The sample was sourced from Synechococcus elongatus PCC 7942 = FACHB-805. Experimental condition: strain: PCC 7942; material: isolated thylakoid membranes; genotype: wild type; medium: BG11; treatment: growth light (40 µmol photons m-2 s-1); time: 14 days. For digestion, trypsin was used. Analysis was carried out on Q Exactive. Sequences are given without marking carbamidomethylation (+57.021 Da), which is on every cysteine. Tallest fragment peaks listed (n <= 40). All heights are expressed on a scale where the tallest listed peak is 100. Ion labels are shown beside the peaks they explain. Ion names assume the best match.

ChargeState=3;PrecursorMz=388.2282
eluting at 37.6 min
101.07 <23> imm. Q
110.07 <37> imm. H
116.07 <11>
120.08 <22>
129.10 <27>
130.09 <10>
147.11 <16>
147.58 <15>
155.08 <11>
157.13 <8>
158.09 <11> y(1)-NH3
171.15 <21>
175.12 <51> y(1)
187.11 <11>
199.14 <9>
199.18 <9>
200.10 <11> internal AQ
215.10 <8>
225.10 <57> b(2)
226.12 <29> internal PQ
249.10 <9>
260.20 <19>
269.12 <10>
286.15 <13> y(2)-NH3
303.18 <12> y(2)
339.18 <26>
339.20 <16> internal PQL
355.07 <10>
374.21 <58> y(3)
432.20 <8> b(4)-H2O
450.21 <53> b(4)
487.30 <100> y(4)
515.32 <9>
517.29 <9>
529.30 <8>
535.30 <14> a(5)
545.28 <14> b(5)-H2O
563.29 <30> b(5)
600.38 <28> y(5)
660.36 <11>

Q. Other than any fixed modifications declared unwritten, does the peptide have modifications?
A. Modifications to report: none.

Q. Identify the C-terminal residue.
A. Arginine, written R.

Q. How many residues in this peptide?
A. The peptide has 10 residues.

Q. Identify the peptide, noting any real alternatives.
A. HSPQLLLAQR (confidence 99%)

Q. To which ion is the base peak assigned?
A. m/z 487.30, ion y(4), the last 4 residues (LAQR), charge 1+.